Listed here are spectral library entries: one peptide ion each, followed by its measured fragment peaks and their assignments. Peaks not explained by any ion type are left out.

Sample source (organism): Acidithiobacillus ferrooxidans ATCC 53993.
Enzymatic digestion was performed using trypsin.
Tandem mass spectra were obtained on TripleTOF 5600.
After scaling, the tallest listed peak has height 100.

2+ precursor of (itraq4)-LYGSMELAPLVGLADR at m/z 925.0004
421.25 18 b2
478.27 21 b3
504.30 17 y10-NH3^2+
531.28 36 y5
547.31 21 b4-H2O
630.35 29 y6
678.34 28 b5-H2O
823.45 28 y8-NH3
825.39 74 b6
840.50 72 y8
894.51 32 y9-NH3
911.52 49 y9
938.48 50 b7
1009.52 23 b8
1024.63 54 y10
1153.65 49 y11
1284.69 54 y12
1371.70 23 y13
1428.76 88 y14
1591.81 100 y15
Confidence: 0.99

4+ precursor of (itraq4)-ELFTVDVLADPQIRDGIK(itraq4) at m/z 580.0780
120.08 100 imm(F)
145.11 27 whole tag
246.16 15 a1
274.15 29 b1
291.21 62 y1
387.24 41 b2
461.32 27 y3
506.31 17 a3
534.30 37 b3
535.82 53 y8^2+
576.34 13 y4
610.33 13 internal PQIRD
617.34 43 b4-H2O
635.35 22 b4
845.54 76 y6
849.44 46 b6
1070.64 17 y8
1256.71 17 y10
Confidence: 0.99